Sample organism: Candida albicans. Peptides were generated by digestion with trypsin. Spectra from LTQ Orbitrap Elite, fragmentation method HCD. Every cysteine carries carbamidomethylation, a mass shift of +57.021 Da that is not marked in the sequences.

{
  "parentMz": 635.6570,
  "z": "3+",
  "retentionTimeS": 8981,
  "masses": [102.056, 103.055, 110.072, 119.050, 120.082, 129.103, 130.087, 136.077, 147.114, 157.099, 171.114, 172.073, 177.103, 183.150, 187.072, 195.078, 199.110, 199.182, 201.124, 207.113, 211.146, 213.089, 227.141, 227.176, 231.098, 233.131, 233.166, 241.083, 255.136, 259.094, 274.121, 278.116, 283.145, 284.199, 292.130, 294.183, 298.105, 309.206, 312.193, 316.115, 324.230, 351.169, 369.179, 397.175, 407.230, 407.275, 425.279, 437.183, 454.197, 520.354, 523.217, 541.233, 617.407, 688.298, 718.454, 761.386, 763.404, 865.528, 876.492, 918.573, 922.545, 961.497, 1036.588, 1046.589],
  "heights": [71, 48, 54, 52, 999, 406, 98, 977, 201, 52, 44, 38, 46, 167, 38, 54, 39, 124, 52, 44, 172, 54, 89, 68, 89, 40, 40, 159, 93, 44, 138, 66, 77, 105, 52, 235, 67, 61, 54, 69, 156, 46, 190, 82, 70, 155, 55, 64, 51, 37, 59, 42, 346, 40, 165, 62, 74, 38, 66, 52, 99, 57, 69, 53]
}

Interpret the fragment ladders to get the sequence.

For precursor m/z 635.6570 and charge 3+: neutral mass 1903.949 Da.

The y ladder begins at 19.018 (water plus a proton) and is read from the C-terminus:
y1 147.114: +128.096 = K
y2 294.183: +147.069 = F
y4 520.354: +226.171 = possibly L/I + L/I
y5 617.407: +97.053 = P
y6 718.454: +101.047 = T
y7 865.528: +147.074 = F
y8 922.545: +57.017 = G
y9 1036.588: +114.043 = N
Beyond the last y ion, up to the whole peptide (MH+): 868.37 = an unassigned stretch

The b series is read from the N-terminus and starts from a proton (1.007):
b2 259.094: +258.087 = possibly E + E
b3 316.115: +57.021 = G

Across the two ladders, b 316.115 to the complement of y 1036.588: 553.26 = an unassigned stretch

From these steps alone: <gap 258.087>G<gap 553.26>NGFTP<gap 226.171>FK.

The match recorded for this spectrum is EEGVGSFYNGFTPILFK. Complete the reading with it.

EE weighs 258.085, for the gap of 258.087.
VGSFY weighs 553.254, for the gap of 553.26.
IL weighs 226.168, for the gap of 226.171.
The peptide's calculated mass is 1903.936 Da.

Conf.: near certain
Ions assigned: 120.082: Imm-F | 136.077: Imm-Y | 129.103: y1-H2O | 617.407: y5 | 294.183: y2 | 147.114: y1 | 211.146: int. PI | 183.150: int. PI-CO | 718.454: y6 | 241.083: b2-H2O | 324.230: int. PIL | 274.121: int. GSF-H2O | 199.182: int. IL-CO | 922.545: y8 | 130.087: y1-NH3 | 231.098: a2 | 397.175: b4-H2O | 102.056: a1 | 316.115: b3 | 1036.588: y9 | 227.176: int. IL | 298.105: b3-H2O | 278.116: int. YN | 309.206: y5(2+) | 425.279: int. TPIL | 312.193: int. TPI | 157.099: int. GV | 292.130: int. GSF | 454.197: b5-H2O | 171.114: int. TP-CO | 259.094: b2 | 541.233: b6-H2O | 688.298: b7-H2O | 199.110: int. TP | 187.072: int. EG | 865.528: y7 | 172.073: int. NG | 520.354: y4